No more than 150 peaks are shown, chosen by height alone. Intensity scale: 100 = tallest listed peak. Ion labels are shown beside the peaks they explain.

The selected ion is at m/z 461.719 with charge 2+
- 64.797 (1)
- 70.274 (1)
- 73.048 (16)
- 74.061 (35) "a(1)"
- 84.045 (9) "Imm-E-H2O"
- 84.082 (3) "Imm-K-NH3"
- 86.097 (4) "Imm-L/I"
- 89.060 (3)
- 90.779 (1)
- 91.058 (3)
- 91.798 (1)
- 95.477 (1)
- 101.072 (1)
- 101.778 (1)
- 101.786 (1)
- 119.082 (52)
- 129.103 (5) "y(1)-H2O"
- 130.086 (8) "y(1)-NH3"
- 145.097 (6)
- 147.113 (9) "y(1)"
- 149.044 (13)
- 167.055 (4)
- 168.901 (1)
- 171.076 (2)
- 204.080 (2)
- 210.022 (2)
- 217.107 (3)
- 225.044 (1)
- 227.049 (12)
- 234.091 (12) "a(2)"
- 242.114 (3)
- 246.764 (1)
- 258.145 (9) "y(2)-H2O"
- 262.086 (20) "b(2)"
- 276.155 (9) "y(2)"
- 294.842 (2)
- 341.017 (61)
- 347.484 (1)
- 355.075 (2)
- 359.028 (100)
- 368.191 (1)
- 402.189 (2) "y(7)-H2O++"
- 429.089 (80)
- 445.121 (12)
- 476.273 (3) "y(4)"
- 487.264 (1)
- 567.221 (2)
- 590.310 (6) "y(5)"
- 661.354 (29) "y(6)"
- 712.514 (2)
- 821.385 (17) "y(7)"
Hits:
#1 TC[Carbamidomethyl]ANSLEK [confident, 99%]
Modified residues: carbamidomethylation on C2; Theoretical neutral mass: 921.4226 Da; Matched intensity: 31%; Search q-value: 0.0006; Protein: Cytosol aminopeptidase (pepA, O25294); Residues: 151-158

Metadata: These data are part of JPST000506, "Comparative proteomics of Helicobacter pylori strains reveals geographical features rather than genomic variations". Experimental condition: organism: Helicobacter pylori. Proteolysis: trypsin.